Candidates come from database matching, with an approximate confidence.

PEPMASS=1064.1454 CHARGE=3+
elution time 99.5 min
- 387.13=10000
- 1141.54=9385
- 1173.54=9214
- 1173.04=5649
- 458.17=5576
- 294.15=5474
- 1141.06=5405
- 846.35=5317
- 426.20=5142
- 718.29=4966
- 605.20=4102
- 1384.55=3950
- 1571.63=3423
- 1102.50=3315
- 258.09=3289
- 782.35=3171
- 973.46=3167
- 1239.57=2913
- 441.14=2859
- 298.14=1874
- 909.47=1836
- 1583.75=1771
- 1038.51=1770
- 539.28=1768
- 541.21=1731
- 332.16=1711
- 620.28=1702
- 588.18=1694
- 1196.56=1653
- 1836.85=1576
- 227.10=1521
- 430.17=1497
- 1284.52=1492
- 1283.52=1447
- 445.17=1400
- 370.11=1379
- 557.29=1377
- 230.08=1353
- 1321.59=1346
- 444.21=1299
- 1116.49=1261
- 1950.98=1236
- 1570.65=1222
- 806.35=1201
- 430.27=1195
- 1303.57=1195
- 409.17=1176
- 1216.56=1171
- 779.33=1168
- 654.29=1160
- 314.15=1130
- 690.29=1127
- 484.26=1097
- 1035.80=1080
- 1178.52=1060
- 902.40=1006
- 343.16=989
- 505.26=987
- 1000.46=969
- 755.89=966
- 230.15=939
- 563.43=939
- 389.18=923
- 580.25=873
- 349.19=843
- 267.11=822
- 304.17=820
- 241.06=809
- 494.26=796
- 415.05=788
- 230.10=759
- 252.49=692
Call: C[Carbamidomethyl]PEAM[Oxidation]LQPSFLGMESSGLHETTYNSIM[Oxidation]K
Confidence in the match: fairly confident, 90%
Not ruled out: none in contention
Chemical formula: C135H212N34O47S4; Error: +0.5 ppm; Bond coverage: 12 of 27; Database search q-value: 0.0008
Assigned peaks:
  294.15 y2
  494.26 y4
  973.46 y8
  1102.50 y9
  1239.57 y10
  620.28 y10 2+
  1583.75 y14
  1173.04 y21 2+
  258.09 b2
  387.13 b3
  458.17 b4
  605.20 b5
  718.29 b6
  846.35 b7
  230.15 y2-CH4SO
  430.27 y4-CH4SO
  909.47 y8-CH4SO
  1038.51 y9-CH4SO
  1836.85 y17-CH4SO
  541.21 b5-CH4SO
  654.29 b6-CH4SO
  782.35 b7-CH4SO
  230.10 a2
  430.17 a4
  690.29 a6
  298.14 PEA internal
  332.16 AM[Oxidation]L internal
  389.18 M[Oxidation]LQ internal
  445.17 PEAM[Oxidation] internal
  1173.54 y21 2+ isotope

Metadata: Derived from Mytilus edulis. The study tests how isolated mitochondria of the blue mussel respond to acute hypoxia-reoxygenation stress (10 min anoxia then 15 min reoxygenation) compared with normoxic controls. Enriched mitochondrial phosphoproteins were analysed by label-free LC-MS/MS in five biological replicates per condition. The sample: material: digestive gland mitochondria; extract: phosphoprotein enrichment; treatment: normoxic control. The proteins had been digested by trypsin. Which instrument? Q Exactive.